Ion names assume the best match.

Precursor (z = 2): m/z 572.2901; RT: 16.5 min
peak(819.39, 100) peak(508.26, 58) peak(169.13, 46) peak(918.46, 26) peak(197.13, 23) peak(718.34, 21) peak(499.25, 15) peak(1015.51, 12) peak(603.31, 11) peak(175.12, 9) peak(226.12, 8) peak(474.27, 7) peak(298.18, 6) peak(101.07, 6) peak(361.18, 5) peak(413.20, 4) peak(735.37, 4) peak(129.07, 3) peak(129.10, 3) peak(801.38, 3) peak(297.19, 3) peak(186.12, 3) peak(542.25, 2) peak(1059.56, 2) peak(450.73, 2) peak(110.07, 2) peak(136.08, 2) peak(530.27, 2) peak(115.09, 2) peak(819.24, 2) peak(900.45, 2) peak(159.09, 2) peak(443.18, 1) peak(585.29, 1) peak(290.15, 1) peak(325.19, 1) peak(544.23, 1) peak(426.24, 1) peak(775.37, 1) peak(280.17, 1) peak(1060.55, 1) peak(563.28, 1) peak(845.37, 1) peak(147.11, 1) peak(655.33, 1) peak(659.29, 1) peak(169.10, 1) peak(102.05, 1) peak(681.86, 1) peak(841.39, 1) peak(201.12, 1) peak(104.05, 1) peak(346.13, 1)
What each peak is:
- a2+, 101.07
- Imm-E, 102.05
- b2+, 129.07
- int AP, 169.10
- int PV-CO, 169.13
- y1+, 175.12
- int PV, 197.13
- int VT, 201.12
- b3+, 226.12
- int PVT-H2O, 280.17
- y2+, 290.15
- a4+, 297.19
- int PVT, 298.18
- b4+, 325.19
- int TDE, 346.13
- y3+, 361.18
- int PVTD, 413.20
- b5+, 426.24
- y8-H2O++, 450.73
- y4+, 474.27
- y9-H2O++, 499.25
- y9++, 508.26
- int PVTDE, 542.25
- precursor-H2O++, 563.28
- y5+, 603.31
- int PVTDEI, 655.33
- y6+, 718.34
- y7-H2O+, 801.38
- y7+, 819.39
- y8-H2O+, 900.45
- y8+, 918.46
- y9+, 1015.51
Possible sequences:
- GAPVTDEIADR, 0.99
Mods: none
Formula: C47H78N14O19
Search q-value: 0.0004
Order not fixed by the main ion series: G1-A2

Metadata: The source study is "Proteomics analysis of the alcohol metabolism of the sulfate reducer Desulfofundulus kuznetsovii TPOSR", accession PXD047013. The sample originates from Desulfofundulus sp. TPOSR. Experimental condition: strain: TPOSR (DSM 110707); genome: GCF_011393055.1; material: cells; treatment: methanol (20 mM) as electron donor; time: mid-exponential phase. Protease for the digest: trypsin. Acquired on Orbitrap Exploris 480 with HCD.